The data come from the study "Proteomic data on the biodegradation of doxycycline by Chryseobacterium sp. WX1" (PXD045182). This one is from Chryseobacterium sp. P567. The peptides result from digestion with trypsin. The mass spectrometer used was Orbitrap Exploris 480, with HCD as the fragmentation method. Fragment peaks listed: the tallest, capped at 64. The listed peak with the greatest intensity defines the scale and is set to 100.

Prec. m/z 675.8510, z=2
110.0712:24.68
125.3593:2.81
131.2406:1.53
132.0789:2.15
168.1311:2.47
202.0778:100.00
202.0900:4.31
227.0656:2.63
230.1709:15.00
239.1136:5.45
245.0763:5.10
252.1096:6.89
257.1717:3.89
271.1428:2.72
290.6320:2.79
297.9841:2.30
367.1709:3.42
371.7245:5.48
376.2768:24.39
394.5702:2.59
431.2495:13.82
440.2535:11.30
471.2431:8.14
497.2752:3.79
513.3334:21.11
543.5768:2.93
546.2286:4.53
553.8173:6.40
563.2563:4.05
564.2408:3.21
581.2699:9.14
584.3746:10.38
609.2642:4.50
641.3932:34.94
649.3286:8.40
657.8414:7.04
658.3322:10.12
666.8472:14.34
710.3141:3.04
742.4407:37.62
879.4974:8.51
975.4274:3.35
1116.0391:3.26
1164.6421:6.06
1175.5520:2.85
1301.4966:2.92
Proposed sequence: EDLNHTGAHK[TMT6plex]
Confidence in the match: very strong, 99%
Mods: a TMT 6/10/11-plex tag on K10
Chemical formula: C54[13C]4H92N17[15N]O19
Theoretical neutral mass: 1349.6891 Da
Bond coverage: 8 of 9
Observed mass: 1349.687 Da
Residues whose order the peaks leave open: E1-D2
Marked peaks:
  376.2768 y1
  513.3334 y2
  584.3746 y3
  641.3932 y4
  742.4407 y5
  371.7245 y5++
  879.4974 y6
  440.2535 y6++
  497.2752 y7++
  553.8173 y8++
  245.0763 b2
  609.2642 b5
  710.3141 b6
  975.4274 b9
  431.2495 y6-H2O++
  227.0656 b2-H2O
  581.2699 a5
  666.8472 p-H2O++
  239.1136 internal HT
  252.1096 internal NH
  367.1709 internal HTGA
  110.0712 Imm-H
  230.1709 tag ion